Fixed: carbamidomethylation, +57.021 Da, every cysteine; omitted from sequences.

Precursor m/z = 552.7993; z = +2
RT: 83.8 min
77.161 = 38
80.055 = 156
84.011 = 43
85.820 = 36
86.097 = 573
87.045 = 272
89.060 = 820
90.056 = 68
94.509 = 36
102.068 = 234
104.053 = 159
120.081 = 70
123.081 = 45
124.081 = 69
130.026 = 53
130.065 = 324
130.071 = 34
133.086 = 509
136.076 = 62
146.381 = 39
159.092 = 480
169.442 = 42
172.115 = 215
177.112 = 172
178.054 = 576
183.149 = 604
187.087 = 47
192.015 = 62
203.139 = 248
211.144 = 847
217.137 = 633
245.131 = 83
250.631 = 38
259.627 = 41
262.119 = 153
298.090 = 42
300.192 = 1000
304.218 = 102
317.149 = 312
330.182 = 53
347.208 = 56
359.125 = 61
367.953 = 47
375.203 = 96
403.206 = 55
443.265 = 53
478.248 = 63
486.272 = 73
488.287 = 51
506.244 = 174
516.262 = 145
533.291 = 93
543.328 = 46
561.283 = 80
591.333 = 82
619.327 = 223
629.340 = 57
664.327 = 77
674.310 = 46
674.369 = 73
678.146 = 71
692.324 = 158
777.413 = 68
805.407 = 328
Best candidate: MLGGFLWPLA
Confidence: high
Modifications: none
Formula: C55H81N11O11S
Monoisotopic mass: 1103.5838 Da
Precursor mass error: +0.2 ppm
Matched intensity: 39%
Protein: Photosystem I reaction center subunit III (psaF, P29256)
Measured neutral mass: 1103.584 Da
Termini: one end was not made by the enzyme
Identified fragments: 90.056 -> y1; 203.139 -> y2; 300.192 -> y3; 486.272 -> y4; 245.131 -> b2; 506.244 -> b5; 619.327 -> b6; 805.407 -> b7; 217.137 -> a2; 478.248 -> a5; 591.333 -> a6; 777.413 -> a7; 262.119 -> int(GGF); 375.203 -> int(LGGF); 86.097 -> immonium L/I; 104.053 -> immonium M; 120.081 -> immonium F; 159.092 -> immonium W

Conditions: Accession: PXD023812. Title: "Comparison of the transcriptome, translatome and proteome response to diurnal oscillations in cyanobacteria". Sampled organism(s): Synechocystis sp. PCC 6803 substr. GT-I. Sample conditions: strain: PCC 6803 substrain GT-I; material: cells; medium: BG-11; setting: turbidostat photobioreactor, artificial day-night light regime, 7% CO2. Digested with trypsin. Instrument: Q Exactive HF, HCD.